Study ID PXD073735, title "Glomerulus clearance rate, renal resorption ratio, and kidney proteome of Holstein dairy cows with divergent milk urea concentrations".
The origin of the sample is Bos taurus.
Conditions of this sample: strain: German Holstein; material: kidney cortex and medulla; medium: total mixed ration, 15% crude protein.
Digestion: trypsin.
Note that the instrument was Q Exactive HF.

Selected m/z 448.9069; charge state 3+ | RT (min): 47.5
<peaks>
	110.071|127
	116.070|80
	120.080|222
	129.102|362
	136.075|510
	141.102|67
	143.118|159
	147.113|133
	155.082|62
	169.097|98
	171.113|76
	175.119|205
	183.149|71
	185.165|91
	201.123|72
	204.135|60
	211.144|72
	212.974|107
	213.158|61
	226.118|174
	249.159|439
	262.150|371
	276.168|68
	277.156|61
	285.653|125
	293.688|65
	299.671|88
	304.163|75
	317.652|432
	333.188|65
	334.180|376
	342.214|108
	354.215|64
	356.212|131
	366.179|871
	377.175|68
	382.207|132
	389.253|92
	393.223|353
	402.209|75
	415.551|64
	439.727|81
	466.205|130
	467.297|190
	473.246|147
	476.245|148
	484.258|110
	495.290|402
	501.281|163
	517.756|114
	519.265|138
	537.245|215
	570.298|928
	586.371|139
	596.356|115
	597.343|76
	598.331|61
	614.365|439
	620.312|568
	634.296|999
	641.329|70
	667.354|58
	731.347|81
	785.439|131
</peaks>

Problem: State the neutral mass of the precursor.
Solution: Applying (m/z − 1.00728) × 3 yields 1343.699 Da.

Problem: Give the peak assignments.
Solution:
mz,ion
175.119,y1 +R
466.205,y4 +SM(ox)G
537.245,y5 +A
634.296,y6 +P
317.652,y6^2
731.347,y7 +P
366.179,y7^2
276.168,b2 +FK
389.253,b3 +I
614.365,b6 +PGA
356.212,b7^2 +P
402.209,y4-64
473.246,y5-64
570.298,y6-64
285.653,y6-64^2
667.354,y7-64
334.180,y7-64^2
596.356,b6-18
597.343,b6-17
586.371,a6
226.118,internal-PGA
120.080,immonium F

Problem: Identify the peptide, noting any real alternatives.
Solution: FKIPGAPPASM(ox)GR (near certain)

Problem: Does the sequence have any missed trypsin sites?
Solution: The count is 1, after K2.

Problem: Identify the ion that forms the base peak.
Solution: m/z: 634.296 | Ion: y6 | Description: the last 6 residues (PASMGR), charge 1+